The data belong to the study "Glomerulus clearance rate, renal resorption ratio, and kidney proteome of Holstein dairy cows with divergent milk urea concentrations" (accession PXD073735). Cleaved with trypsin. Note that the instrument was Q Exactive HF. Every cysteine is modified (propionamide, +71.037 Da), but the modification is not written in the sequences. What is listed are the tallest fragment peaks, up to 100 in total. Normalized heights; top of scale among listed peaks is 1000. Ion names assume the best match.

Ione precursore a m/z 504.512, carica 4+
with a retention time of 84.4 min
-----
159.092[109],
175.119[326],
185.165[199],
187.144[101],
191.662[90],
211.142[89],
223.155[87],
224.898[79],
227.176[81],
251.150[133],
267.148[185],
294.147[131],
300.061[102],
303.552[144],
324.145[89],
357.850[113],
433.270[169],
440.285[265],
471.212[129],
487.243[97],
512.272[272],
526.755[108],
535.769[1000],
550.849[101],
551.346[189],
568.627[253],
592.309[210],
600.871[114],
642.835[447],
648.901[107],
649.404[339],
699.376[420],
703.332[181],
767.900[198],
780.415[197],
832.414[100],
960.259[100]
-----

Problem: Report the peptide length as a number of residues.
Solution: Peptide length = 17 residues.

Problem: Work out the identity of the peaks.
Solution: 175.119 (y1+ +R), 703.332 (y7+), 487.243 (y9++ +NR), 535.769 (y10++ +P), 592.309 (y11++ +L), 642.835 (y12++ +T), 699.376 (y13++ +L), 767.900 (y14++ +H), 512.272 (y14+++), 832.414 (b6+), 267.148 (a2+), 211.142 (internal-LP), 223.155 (internal-HL-CO), 251.150 (internal-HL), 324.145 (internal-WH), 471.212 (internal-FWH), 159.092 (Imm-W)

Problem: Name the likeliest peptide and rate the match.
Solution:
- FFWHLTLPNRPGTSADR, probability 0.99

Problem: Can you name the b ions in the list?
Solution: b6.